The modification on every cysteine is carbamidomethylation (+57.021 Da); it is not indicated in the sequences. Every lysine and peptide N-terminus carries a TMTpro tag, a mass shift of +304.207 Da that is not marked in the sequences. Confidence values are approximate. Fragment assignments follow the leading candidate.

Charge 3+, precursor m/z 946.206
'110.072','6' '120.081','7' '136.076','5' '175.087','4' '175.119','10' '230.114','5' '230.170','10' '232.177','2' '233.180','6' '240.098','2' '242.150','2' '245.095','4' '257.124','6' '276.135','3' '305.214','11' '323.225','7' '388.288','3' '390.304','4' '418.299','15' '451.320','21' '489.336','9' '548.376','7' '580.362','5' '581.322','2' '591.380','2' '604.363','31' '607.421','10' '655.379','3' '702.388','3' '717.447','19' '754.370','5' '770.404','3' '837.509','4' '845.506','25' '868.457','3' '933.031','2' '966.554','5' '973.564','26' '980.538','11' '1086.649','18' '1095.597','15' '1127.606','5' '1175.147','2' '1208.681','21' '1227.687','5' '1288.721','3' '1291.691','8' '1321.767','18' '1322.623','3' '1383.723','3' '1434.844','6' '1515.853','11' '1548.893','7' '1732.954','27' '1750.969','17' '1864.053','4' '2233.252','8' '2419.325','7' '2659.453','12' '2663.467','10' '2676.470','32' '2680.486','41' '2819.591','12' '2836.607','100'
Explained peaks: 175.119: y(1), 242.150: int(LQ), 257.124: int(QQ), 305.214: cleaved tag, 390.304: a(1), 418.299: b(1), 489.336: b(2), 604.363: b(3), 607.421: y(2), 717.447: b(4), 837.509: y(4), 845.506: b(5), 966.554: y(5), 973.564: b(6), 1086.649: b(7), 1095.597: y(6), 1208.681: y(7), 1288.721: b(8), 1321.767: y(8), 1434.844: y(9), 1515.853: b(10), 1548.893: y(10), 1732.954: y(11)-H2O, 1750.969: y(11), 1864.053: y(12), 2233.252: y(15), 2419.325: y(17), 2836.607: precursor
Proposed peptide: LADLQQLW[+15.9949]NLLIEETEKR
Estimated confidence: probable, 90%
Competing matches: n/a
Molecular formula: C115[13C]14H212N28[15N]4O38; Monoisotopic mass: 2835.5991 Da; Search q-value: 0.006; Source protein: Spectrin beta chain (LOC103066834, A0A9F2N7W4); Taxon: Python bivittatus; Residues whose order the peaks leave open: T15-E16

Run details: The material is from Python bivittatus. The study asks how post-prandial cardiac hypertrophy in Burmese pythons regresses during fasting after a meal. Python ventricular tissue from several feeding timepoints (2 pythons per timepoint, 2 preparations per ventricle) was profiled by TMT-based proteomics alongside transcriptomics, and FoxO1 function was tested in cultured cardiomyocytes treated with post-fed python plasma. Digestion was done with trypsin. Mass spectrometer: Q Exactive HF-X. Peaks come from MaxQuant's processed lists, in which most multiply charged fragments are given as 1+.